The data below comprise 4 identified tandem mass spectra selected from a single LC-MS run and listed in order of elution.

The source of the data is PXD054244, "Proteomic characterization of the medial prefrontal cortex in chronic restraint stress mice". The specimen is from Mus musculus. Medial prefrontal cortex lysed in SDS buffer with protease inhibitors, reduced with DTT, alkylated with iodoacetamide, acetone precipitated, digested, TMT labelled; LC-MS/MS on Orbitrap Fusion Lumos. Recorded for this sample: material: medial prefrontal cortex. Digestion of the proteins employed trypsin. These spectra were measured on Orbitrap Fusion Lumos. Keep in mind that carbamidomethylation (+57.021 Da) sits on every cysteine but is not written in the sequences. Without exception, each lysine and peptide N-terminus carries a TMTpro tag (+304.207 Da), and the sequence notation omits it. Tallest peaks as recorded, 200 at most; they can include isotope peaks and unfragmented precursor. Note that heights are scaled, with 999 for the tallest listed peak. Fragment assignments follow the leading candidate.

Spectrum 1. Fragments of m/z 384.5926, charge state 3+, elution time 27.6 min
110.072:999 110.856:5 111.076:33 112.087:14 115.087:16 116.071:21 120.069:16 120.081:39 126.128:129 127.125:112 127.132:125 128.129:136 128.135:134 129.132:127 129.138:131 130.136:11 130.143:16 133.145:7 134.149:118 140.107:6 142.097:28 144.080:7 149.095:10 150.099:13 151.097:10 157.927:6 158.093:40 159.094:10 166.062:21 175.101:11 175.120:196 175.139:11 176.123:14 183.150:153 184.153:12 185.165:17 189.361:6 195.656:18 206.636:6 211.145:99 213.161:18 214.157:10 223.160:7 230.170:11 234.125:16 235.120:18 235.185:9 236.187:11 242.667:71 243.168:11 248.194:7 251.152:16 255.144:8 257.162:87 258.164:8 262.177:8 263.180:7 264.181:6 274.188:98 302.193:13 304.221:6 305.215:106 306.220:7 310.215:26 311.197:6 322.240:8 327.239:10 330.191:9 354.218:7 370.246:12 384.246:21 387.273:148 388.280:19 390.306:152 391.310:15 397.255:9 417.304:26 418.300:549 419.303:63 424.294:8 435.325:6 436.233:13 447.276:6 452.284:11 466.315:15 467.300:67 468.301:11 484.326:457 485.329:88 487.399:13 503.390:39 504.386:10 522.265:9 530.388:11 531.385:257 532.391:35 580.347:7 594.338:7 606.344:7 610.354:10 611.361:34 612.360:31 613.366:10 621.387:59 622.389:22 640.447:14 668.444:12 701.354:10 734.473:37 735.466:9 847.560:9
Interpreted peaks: 175.120 [y1 +R], 274.188 [y2 +V], 387.273 [y3 +I], 484.326 [y4 +P], 242.667 [y4++], 621.387 [y5 +H], 311.197 [y5++], 734.473 [y6 +I], 418.300 [b1 +I], 531.385 [b2 +I], 668.444 [b3 +H], 158.093 [y1-NH3], 257.162 [y2-NH3], 370.246 [y3-NH3], 466.315 [y4-H2O], 467.300 [y4-NH3], 390.306 [a1], 503.390 [a2], 640.447 [a3], 183.150 [int. PI-CO], 185.165 [int. IV-CO], 211.145 [int. PI], 213.161 [int. IV], 235.120 [int. HP], 251.152 [int. IH], 310.215 [int. PIV], 447.276 [int. HPIV], 110.072 [immonium H], 112.087 [immonium R-NH3], 305.215 [tag ion], 126.128 [reporter ion], 127.125 [reporter ion], 127.132 [reporter ion], 128.129 [reporter ion], 128.135 [reporter ion], 129.132 [reporter ion], 129.138 [reporter ion], 130.136 [reporter ion], 130.143 [reporter ion], 133.145 [reporter ion], 134.149 [reporter ion], 111.076 [immonium H M+1], 176.123 [y1 M+1], 184.153 [int. PI-CO M+1], 243.168 [y4++ M+1], 258.164 [y2-NH3 M+1], 306.220 [tag ion M+1], 388.280 [y3 M+1], 391.310 [a1 M+1], 419.303 [b1 M+1], 468.301 [y4-NH3 M+1], 485.329 [y4 M+1], 532.391 [b2 M+1], 622.389 [y5 M+1]
ID: IIHPIVR (99%)
PTMs: only the fixed ones | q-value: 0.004

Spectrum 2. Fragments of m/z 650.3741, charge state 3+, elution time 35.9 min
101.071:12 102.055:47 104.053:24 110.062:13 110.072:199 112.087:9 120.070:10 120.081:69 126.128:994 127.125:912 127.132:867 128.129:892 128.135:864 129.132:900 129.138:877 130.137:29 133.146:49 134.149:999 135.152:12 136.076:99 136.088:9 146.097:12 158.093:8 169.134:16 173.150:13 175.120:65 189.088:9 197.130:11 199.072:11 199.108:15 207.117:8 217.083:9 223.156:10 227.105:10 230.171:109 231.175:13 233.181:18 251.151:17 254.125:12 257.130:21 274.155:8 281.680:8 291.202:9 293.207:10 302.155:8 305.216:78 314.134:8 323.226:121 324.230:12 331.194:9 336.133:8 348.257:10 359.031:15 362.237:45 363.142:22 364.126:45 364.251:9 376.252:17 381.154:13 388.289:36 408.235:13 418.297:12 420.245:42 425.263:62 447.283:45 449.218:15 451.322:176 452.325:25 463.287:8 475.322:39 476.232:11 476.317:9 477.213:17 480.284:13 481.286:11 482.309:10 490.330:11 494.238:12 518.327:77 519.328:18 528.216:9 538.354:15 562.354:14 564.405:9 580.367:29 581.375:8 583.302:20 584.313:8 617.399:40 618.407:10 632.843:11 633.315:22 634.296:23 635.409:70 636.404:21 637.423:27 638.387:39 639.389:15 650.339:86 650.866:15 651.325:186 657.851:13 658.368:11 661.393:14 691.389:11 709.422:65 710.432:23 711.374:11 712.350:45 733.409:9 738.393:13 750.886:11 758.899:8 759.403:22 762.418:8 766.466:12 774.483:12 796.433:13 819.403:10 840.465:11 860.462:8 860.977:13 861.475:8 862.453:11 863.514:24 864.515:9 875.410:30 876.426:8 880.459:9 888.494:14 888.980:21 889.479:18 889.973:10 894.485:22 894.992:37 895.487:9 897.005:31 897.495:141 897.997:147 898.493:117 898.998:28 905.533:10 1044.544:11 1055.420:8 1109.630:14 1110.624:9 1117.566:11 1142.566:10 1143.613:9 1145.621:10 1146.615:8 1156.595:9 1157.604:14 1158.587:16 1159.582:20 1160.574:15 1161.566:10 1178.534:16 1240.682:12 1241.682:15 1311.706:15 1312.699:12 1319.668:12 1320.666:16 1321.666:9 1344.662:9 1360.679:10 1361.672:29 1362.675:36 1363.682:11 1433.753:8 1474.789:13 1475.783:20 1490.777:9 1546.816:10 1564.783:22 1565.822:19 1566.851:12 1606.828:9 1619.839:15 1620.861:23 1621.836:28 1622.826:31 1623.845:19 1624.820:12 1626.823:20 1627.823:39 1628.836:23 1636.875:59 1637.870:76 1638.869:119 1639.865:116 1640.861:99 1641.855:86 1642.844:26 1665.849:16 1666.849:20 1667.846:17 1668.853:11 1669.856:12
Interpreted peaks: 451.322 [y1 +K], 538.354 [y2 +S], 635.409 [y3 +P], 1109.630 [y7], 1240.682 [y8 +M], 1311.706 [y9 +A], 1474.789 [y10 +Y], 362.237 [b1 +G], 475.322 [b2 +I], 638.387 [b3 +Y], 709.422 [b4 +A], 840.465 [b5 +M], 897.495 [b6 +G], 1044.544 [b7 +F], 1158.587 [b8 +N], 657.851 [b9++ +R], 617.399 [y3-H2O], 774.483 [y4-NH3], 104.053 [immonium M], 112.087 [immonium R-NH3], 120.081 [immonium F], 136.076 [immonium Y], 305.216 [tag ion], 126.128 [reporter ion], 127.125 [reporter ion], 127.132 [reporter ion], 128.129 [reporter ion], 128.135 [reporter ion], 129.132 [reporter ion], 129.138 [reporter ion], 130.137 [reporter ion], 133.146 [reporter ion], 134.149 [reporter ion], 135.152 [reporter ion], 452.325 [y1 M+1], 618.407 [y3-H2O M+1], 639.389 [b3 M+1], 710.432 [b4 M+1], 898.493 [b6 M+1], 1110.624 [y7 M+1], 1159.582 [b8 M+1], 1241.682 [y8 M+1], 1312.699 [y9 M+1], 1475.783 [y10 M+1]
ID: GIYAMGFNRPSK (99%)
PTMs: only the fixed ones | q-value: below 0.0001

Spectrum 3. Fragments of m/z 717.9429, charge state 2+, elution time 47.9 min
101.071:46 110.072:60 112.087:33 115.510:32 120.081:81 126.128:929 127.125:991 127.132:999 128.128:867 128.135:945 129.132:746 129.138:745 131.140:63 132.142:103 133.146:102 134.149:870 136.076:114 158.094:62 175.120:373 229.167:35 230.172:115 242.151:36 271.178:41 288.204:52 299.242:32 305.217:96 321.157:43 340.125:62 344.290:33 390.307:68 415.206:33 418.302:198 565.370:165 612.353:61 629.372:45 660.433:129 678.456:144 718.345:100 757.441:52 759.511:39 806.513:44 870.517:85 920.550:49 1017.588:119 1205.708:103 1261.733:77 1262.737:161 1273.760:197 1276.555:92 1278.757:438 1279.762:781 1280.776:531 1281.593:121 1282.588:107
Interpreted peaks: 175.120 [y1 +R], 288.204 [y2 +I], 629.372 [y5 +NNL], 757.441 [y6 +Q], 870.517 [y7 +L], 1017.588 [y8 +F], 418.302 [b1 +L], 565.370 [b2 +F], 678.456 [b3 +L], 806.513 [b4 +Q], 920.550 [b5 +N], 158.094 [y1-NH3], 271.178 [y2-NH3], 612.353 [y5-NH3], 660.433 [b3-H2O], 390.307 [a1], 101.071 [immonium Q], 112.087 [immonium R-NH3], 120.081 [immonium F], 305.217 [tag ion], 126.128 [reporter ion], 127.125 [reporter ion], 127.132 [reporter ion], 128.128 [reporter ion], 128.135 [reporter ion], 129.132 [reporter ion], 129.138 [reporter ion], 131.140 [reporter ion], 132.142 [reporter ion], 133.146 [reporter ion], 134.149 [reporter ion]
ID: LFLQNNLIR (99%)
PTMs: only the fixed ones | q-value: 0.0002

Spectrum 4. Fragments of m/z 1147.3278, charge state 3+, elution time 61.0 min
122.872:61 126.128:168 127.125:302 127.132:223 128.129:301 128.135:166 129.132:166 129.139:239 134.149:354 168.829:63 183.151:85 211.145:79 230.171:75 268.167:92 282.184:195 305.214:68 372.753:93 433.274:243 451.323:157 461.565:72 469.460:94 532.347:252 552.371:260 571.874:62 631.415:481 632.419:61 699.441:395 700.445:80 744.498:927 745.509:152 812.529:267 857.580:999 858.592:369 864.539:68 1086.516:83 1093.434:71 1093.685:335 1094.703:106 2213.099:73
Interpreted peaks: 451.323 [y1 +K], 552.371 [y2 +T], 699.441 [y3 +F], 812.529 [y4 +I], 1093.685 [y7 +PLA], 433.274 [b1 +Q], 532.347 [b2 +V], 631.415 [b3 +V], 744.498 [b4 +L], 857.580 [b5 +I], 183.151 [int. IP-CO], 211.145 [int. IP], 268.167 [int. IPG], 282.184 [int. PLA], 305.214 [tag ion], 126.128 [reporter ion], 127.125 [reporter ion], 127.132 [reporter ion], 128.129 [reporter ion], 128.135 [reporter ion], 129.132 [reporter ion], 129.139 [reporter ion], 134.149 [reporter ion], 632.419 [b3 M+1], 700.445 [y3 M+1]
ID: QVVLIPGLISGLEEDQYGMPLAIFTK (90%)
PTMs: only the fixed ones | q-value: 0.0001